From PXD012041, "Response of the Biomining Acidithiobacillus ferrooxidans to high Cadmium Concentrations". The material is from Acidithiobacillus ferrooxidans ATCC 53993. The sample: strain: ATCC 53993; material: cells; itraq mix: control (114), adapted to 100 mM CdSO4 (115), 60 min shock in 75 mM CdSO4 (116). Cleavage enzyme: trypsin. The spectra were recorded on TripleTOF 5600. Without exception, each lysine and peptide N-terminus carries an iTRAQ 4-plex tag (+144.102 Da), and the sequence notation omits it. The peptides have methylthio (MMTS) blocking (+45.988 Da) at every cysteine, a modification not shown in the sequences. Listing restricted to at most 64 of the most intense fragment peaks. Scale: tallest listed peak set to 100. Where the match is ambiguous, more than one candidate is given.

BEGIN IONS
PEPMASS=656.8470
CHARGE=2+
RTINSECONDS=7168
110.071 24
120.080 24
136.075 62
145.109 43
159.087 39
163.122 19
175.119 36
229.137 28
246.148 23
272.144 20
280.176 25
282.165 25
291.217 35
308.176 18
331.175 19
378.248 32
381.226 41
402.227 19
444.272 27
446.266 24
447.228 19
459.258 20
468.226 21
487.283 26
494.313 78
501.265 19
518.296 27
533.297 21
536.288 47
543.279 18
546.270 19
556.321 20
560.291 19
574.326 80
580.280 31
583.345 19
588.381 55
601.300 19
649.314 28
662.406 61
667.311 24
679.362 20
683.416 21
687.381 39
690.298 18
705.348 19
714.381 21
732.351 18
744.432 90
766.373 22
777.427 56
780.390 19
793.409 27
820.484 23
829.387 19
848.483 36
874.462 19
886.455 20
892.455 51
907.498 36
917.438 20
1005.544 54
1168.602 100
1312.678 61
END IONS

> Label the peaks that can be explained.
136.075 [imm(Y)], 145.109 [whole tag], 175.119 [y1], 280.176 [a1], 308.176 [b1], 446.266 [y4], 533.297 [y5], 536.288 [b3], 649.314 [b4-18], 667.311 [b4], 777.427 [y7], 874.462 [y8-18], 892.455 [y8], 1005.544 [y9]

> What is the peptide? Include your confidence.
YLDMISASLR, probability 0.99